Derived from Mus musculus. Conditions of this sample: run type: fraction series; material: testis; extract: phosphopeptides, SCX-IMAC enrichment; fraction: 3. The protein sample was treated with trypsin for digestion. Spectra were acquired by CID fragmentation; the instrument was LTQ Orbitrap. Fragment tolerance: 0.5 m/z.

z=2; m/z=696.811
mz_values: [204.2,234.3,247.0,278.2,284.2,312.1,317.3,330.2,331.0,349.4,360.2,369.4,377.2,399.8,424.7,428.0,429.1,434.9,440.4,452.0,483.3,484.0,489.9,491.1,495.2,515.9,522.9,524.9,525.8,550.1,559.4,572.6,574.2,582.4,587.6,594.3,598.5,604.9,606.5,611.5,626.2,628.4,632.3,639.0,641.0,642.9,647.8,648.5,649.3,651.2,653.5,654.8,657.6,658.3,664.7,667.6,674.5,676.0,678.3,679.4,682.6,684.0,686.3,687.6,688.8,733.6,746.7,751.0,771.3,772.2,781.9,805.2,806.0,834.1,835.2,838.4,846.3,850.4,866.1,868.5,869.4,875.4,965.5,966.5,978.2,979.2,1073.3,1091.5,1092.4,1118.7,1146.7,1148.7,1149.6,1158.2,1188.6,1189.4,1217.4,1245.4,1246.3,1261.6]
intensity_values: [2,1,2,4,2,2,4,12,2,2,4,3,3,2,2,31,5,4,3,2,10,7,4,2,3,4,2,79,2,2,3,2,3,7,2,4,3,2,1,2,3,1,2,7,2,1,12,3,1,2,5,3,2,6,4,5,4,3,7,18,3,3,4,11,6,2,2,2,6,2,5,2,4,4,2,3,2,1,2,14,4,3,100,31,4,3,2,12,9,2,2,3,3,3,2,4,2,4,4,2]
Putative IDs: {"MDT(ph)PPPDEILGK": "secure, 99%"}
Calculated monoisotopic mass: 1391.6044 Da; Intensity explained: 59%; From protein: Coiled-coil domain-containing protein 89 (Ccdc89, Q9DA73); Organism: Mus musculus; Order taken from the database: M1-D2, P6-D7, E8-L10
Labelled peaks: y5 (559.4) | y7 +PD (771.3) | y8 +P (868.5) | y9 +P (965.5) | y9^2+ (483.3) | b2 +MD (247.0) | b3 +T(ph) (428.0) | b7 (834.1) | b10 +EIL (1189.4) | b11 +G (1246.3) | b3-H3PO4 (330.2) | b10-H3PO4 (1091.5) | a5 (594.3) | b4 or y10-H3PO4^2+ (524.9) | p-H3PO4^2+ (647.8) | p-H2O^2+ (687.6) | b3 iso1 (429.1) | y7 iso1 (772.2) | b7 iso1 (835.2) | y8 iso1 (869.4) | y9 iso1 (966.5) | b10-H3PO4 iso1 (1092.4)